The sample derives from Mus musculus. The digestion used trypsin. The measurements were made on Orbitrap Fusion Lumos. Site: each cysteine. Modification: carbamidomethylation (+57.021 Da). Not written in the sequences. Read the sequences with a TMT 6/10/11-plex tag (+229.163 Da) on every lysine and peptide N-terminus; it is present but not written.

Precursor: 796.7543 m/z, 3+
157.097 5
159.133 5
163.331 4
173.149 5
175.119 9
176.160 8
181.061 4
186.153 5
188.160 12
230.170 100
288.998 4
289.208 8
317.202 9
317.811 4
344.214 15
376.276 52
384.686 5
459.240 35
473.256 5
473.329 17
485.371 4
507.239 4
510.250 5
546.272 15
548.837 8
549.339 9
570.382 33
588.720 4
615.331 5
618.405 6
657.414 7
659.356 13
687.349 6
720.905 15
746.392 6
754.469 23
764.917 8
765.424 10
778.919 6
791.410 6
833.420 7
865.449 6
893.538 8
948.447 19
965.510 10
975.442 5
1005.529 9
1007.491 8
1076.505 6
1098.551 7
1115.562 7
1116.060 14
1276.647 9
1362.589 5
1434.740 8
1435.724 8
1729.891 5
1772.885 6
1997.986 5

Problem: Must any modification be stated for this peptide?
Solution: No, nothing to report.

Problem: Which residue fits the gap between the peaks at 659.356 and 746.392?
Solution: With a residue mass of 87.032, serine (S) matches the gap of 87.036.

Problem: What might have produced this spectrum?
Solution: NDSLSSDQSESVRPSPPK
Posterior probability: 99%

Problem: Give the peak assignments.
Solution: 376.276 -> y1, 473.329 -> y2, 570.382 -> y3, 657.414 -> y4, 754.469 -> y5, 548.837 -> y8++, 720.905 -> y11++, 1729.891 -> y14, 865.449 -> y14++, 965.510 -> y16++, 344.214 -> b1, 459.240 -> b2, 546.272 -> b3, 659.356 -> b4, 746.392 -> b5, 833.420 -> b6, 948.447 -> b7, 1076.505 -> b8, 893.538 -> y6-NH3, 1362.589 -> b11-NH3, 230.170 -> intact tag, 549.339 -> y8++ iso1

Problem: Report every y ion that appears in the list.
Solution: y1, y2, y3, y4, y5, y8, y11, y14 and y16.

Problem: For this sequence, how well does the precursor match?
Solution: The theoretical value, m/z 796.7518, yields a relative error of +3.2 ppm.